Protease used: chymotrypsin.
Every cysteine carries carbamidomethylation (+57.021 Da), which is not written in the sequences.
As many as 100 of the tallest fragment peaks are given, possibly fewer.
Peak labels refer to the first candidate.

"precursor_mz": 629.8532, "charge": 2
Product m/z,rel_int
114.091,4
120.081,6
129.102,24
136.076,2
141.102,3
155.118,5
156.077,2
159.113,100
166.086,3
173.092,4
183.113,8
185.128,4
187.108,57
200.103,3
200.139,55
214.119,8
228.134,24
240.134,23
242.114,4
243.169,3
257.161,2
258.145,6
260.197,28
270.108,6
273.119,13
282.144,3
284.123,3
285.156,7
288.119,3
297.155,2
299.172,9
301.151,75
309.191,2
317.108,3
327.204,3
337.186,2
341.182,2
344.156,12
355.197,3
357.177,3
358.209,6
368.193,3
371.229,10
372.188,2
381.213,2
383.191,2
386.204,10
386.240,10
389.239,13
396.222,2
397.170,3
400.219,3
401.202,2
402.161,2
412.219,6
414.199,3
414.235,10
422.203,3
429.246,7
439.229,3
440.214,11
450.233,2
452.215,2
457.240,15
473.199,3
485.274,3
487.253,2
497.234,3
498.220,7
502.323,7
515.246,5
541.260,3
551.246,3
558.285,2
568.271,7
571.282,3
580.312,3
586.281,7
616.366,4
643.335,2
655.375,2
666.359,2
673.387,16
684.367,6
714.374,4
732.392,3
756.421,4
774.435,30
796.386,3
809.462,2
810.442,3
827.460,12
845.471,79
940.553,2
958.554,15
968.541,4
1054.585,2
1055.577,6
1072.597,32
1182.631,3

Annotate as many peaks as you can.
y2 260.20, y3 389.24, y4 502.32, y5 616.37, y6 673.39, y7 774.44, y8 845.47, y9 958.55, y10 1072.60, b2 187.11, b3 301.15, b4 414.24, b5 485.27, b7 643.34, y1-H2O 114.09, y2-NH3 243.17, y3-H2O 371.23, y6-H2O 655.38, y7-H2O 756.42, y8-H2O 827.46, y9-H2O 940.55, y10-H2O 1054.59, y10-NH3 1055.58, b3-NH3 284.12, b4-H2O 396.22, a2 159.11, a4 386.24, int. AT 173.09, int. IA 185.13, int. NI-CO 200.14, int. VN 214.12, int. NI 228.13, int. EK-H2O 240.13, int. EK 258.15, int. TGN 273.12, int. GNI 285.16, int. NIA 299.17, int. VNI 327.20, int. ATGN 344.16, int. NIE 357.18, int. TGNI 386.20, int. NIAT 400.22, int. GNIE 414.20

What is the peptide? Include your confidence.
SVNIATGNIEKL
Estimated probability: 99%
Other possibilities: nothing close

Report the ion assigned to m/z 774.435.
The signal at m/z 774.435 corresponds to y7, namely the last 7 residues (TGNIEKL), charge 1+.

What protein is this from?
acylaminoacyl-peptidase (dpf-5, Q9TYX1), residues 398 to 409.

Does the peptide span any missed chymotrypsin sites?
None present.